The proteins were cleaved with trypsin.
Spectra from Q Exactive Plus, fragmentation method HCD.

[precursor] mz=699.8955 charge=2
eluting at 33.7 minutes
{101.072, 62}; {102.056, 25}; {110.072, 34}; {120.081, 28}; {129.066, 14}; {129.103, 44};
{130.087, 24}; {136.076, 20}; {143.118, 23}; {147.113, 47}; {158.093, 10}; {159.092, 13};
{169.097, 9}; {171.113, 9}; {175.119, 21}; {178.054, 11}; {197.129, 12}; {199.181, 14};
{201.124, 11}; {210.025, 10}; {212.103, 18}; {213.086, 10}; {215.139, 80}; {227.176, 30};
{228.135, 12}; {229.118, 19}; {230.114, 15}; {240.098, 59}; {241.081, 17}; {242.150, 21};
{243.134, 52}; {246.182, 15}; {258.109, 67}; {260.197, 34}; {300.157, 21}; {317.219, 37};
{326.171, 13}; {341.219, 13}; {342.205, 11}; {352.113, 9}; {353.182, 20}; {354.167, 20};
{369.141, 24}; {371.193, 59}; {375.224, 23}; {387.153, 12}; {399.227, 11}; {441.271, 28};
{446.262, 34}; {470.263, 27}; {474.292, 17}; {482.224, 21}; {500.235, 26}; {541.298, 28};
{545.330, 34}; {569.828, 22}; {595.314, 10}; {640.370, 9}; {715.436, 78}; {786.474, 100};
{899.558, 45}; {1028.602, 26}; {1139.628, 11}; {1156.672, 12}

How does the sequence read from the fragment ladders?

The neutral mass is 1397.776 Da for the 2+ precursor at m/z 699.8955.

The y ions, taken from the C-terminus, build up from water plus a proton (19.018):
y1 147.113: +128.095 = K
y2 246.182: +99.069 = V
y3 317.219: +71.037 = A
y4 446.262: +129.043 = E
y5 545.330: +99.068 = V
y7 715.436: +170.106 = a gap that may be A + V, or G + L/I (this step gives no order)
y8 786.474: +71.038 = A
y9 899.558: +113.084 = L/I
y10 1028.602: +129.044 = E
Mass difference, last y ion to MH+: 370.18 = residues not identified by this step

b series (read from the N-terminus; start 1.007, a proton):
b2 243.134: +242.127 = a gap that may be E + L/I, or K + N (this step gives no order)
b3 371.193: +128.059 = Q
b4 500.235: +129.042 = E

Result: [242.127 Da]QELA[170.106 Da]VEAVK, incomplete where a mass is shown. I and L are not distinguished.

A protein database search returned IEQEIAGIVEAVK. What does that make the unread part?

IE weighs 242.127, for the gap of 242.127.
GI weighs 170.106, for the gap of 170.106.
Its calculated mass is 1397.777 Da, and the precursor gives 1397.776.

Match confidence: 99%
Annotated peaks: {"147.113": "y1", "246.182": "y2", "317.219": "y3", "446.262": "y4", "545.330": "y5", "715.436": "y7", "786.474": "y8", "899.558": "y9", "1028.602": "y10", "243.134": "b2", "371.193": "b3", "500.235": "b4", "129.103": "y1-H2O", "130.087": "y1-NH3", "1139.628": "y11-NH3", "569.828": "y11-H2O++", "353.182": "b3-H2O", "354.167": "b3-NH3", "482.224": "b4-H2O", "595.314": "b5-H2O", "215.139": "a2", "129.066": "int(AG)", "143.118": "int(GI-CO)", "171.113": "int(GI)", "201.124": "int(VE-CO)", "229.118": "int(VE)", "230.114": "int(EQ-CO)", "240.098": "int(EQ-H2O)", "242.150": "int(IAG)", "258.109": "int(EQ)", "300.157": "int(VEA)", "341.219": "int(AGIV)", "342.205": "int(IVE)", "369.141": "int(EQE-H2O)", "387.153": "int(EQE)", "399.227": "int(GIVE)", "101.072": "imm(Q)", "102.056": "imm(E)"}